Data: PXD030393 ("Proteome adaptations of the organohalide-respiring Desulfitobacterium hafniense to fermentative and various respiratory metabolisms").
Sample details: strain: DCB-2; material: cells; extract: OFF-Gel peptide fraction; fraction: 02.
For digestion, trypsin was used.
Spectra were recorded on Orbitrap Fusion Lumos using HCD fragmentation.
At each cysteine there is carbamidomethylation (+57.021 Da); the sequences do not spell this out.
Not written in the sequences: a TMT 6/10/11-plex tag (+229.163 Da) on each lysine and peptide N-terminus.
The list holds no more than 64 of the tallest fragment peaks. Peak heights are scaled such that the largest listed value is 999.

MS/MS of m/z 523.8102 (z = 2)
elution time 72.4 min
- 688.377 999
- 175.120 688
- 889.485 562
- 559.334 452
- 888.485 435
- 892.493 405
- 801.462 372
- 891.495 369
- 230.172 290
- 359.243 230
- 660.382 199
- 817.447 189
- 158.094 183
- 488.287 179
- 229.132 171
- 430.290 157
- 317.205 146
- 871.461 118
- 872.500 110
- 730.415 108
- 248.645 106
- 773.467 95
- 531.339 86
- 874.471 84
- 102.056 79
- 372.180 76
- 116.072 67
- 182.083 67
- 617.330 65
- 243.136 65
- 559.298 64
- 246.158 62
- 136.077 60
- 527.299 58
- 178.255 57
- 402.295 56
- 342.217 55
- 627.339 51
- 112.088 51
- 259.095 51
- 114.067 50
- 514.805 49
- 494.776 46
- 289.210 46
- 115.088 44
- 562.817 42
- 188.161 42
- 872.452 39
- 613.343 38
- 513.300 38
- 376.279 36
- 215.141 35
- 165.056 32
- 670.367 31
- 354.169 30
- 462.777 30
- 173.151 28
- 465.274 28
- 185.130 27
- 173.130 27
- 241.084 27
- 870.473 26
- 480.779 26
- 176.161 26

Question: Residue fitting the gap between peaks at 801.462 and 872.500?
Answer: Gap: 71.038 | Match: alanine (A) | Residue mass: 71.037

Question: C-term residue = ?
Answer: Arginine, symbol R.

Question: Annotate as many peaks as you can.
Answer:
y1 +R	175.120
y2 +A	246.158
y3 +L	359.243
y4 +E	488.287
y5 +E	617.330
y6 +L	730.415
b1 +S	317.205
b2 +L	430.290
b3 +E	559.334
b4 +E	688.377
b5 +L	801.462
b6 +A	872.500
y1-NH3	158.094
y2-NH3	229.132
y3-NH3	342.217
b4-H2O	670.367
a1	289.210
a2	402.295
a3	531.339
a4	660.382
a5	773.467
precursor-H2O²⁺	514.805
internal LA	185.130
internal LE-CO	215.141
internal EE-H2O	241.084
internal LE	243.136
internal EE	259.095
internal LEE-H2O	354.169
internal LEE	372.180
imm(E)	102.056
imm(R-NH3)	112.088
whole tag	230.172

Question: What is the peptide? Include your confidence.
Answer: SLEELAR, 0.99

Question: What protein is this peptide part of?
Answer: N(6)-L-threonylcarbamoyladenine synthase (Dhaf_3503, B8FQ60), residues 188 to 194.